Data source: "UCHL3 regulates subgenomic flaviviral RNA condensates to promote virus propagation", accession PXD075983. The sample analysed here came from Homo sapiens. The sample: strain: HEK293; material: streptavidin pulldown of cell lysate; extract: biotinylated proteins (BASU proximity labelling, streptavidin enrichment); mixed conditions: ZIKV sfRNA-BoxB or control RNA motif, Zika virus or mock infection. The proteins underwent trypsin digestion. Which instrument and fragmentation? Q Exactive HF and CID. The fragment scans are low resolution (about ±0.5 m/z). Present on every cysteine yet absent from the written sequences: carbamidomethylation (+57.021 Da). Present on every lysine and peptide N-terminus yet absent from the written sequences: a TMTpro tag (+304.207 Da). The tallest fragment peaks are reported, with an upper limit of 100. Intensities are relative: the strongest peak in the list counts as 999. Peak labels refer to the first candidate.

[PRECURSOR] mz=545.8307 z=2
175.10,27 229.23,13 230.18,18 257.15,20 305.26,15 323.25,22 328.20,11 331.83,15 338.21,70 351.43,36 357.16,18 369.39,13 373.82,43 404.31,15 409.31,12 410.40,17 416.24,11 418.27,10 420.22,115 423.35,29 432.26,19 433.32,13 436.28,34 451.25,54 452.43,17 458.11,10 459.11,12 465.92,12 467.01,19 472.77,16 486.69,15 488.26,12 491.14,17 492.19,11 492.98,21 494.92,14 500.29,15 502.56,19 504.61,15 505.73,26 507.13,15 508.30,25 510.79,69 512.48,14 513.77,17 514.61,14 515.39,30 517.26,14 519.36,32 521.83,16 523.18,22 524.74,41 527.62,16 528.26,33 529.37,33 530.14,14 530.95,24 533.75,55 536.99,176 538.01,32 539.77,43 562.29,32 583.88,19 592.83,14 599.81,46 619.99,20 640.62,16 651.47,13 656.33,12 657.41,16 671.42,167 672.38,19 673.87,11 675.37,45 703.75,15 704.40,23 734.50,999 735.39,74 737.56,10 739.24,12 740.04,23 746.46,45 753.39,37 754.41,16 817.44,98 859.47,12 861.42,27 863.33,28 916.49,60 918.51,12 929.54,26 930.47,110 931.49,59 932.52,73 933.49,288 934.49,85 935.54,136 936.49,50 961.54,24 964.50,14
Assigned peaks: y1 +R (175.10), y7 (671.42), b1 +D (420.22), b3 +AA (562.29), b4 +L (675.37), b5 +A (746.46), b6 +A (817.44), b7 +V (916.49), parent-H2O^2+ (536.99), y7 M+1 (672.38)
Likeliest peptide: DAALAAVR
Assignment confidence: 95%
Next best: none
Mods: only the fixed ones
Elemental formula: C41[13C]7H84N12[15N]2O14
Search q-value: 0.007
Neutral mass: 1089.647 Da
Order taken from the database: none